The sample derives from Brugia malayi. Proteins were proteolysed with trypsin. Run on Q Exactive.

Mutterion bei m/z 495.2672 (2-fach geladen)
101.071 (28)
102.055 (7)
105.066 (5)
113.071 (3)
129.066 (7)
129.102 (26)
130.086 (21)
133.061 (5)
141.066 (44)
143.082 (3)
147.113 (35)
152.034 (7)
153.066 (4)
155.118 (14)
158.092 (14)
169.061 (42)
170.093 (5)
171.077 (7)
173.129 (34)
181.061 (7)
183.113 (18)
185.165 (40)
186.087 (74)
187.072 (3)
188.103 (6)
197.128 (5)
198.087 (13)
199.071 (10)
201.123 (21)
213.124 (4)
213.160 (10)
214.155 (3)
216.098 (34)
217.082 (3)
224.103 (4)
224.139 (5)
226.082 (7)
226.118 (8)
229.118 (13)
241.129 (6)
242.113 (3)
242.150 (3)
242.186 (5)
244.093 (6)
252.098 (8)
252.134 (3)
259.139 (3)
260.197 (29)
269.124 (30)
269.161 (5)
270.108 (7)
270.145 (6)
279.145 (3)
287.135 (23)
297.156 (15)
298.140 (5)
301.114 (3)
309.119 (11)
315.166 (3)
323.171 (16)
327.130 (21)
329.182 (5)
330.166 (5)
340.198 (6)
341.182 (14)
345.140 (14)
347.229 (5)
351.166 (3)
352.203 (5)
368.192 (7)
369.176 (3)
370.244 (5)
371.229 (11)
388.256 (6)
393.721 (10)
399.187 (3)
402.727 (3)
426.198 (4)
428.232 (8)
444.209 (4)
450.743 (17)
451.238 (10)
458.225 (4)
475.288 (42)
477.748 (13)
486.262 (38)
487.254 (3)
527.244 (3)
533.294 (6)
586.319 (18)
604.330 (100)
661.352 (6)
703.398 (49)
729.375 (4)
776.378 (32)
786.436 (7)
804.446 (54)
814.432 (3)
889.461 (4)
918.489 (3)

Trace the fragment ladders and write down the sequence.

With m/z 495.2672 and charge 2+, the precursor has a neutral mass of 988.520 Da.

y ladder (C-terminus first), start = water + proton (19.018):
y1 147.113: +128.095 = K
y2 260.197: +113.084 = L/I
y3 388.256: +128.059 = Q
y4 475.288: +87.032 = S
y5 604.330: +129.042 = E
y6 703.398: +99.068 = V
y7 804.446: +101.048 = T
y8 918.489: +114.043 = N
Gap from the last y ion to MH+: 71.04 = A

The b ions, taken from the N-terminus, build up from a proton (1.007):
b2 186.087: +185.080 = possibly A + N, or G + Q (order not shown)
b3 287.135: +101.048 = T

The matching peptide is ANTVESQLK; 988.519 Da is its calculated mass. The masses do not tell L from I, so that choice is not read from the ladders.

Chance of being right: 99%
Matched peaks: 101.071 = Imm-Q, 102.055 = Imm-E, 129.102 = y(1)-H2O+, 130.086 = y(1)-NH3+, 147.113 = y(1)+, 158.092 = a(2)+, 169.061 = b(2)-NH3+, 173.129 = internal-TV-CO, 183.113 = internal-TV-H2O, 186.087 = b(2)+, 188.103 = internal-NT-CO, 198.087 = internal-NT-H2O, 199.071 = internal-ES-H2O, 201.123 = internal-TV, 214.155 = internal-QL-CO, 216.098 = internal-NT, 217.082 = internal-ES, 229.118 = internal-VE, 242.150 = internal-QL, 242.186 = y(2)-H2O+, 259.139 = a(3)+, 260.197 = y(2)+, 269.124 = b(3)-H2O+, 270.108 = b(3)-NH3+, 287.135 = b(3)+, 297.156 = internal-NTV-H2O, 315.166 = internal-NTV, 327.130 = internal-ESQ-H2O, 329.182 = internal-SQL, 330.166 = internal-TVE, 345.140 = internal-ESQ, 352.203 = y(6)++, 368.192 = b(4)-H2O+, 369.176 = b(4)-NH3+, 370.244 = y(3)-H2O+, 371.229 = y(3)-NH3+, 388.256 = y(3)+, 393.721 = y(7)-H2O++, 402.727 = y(7)++, 444.209 = internal-NTVE, 450.743 = y(8)-H2O++, 451.238 = y(8)-NH3++, 458.225 = internal-ESQL, 475.288 = y(4)+, 486.262 = parent-H2O++, 586.319 = y(5)-H2O+, 604.330 = y(5)+, 703.398 = y(6)+, 786.436 = y(7)-H2O+, 804.446 = y(7)+, 918.489 = y(8)+
Probable co-eluting peptide: VIDQGESIK, charge 2, m/z 494.77; its peaks: 213.160 = b(2)+, 347.229 = y(3)+, 533.294 = y(5)+, 661.352 = y(6)+, 776.378 = y(7)+, 889.461 = y(8)+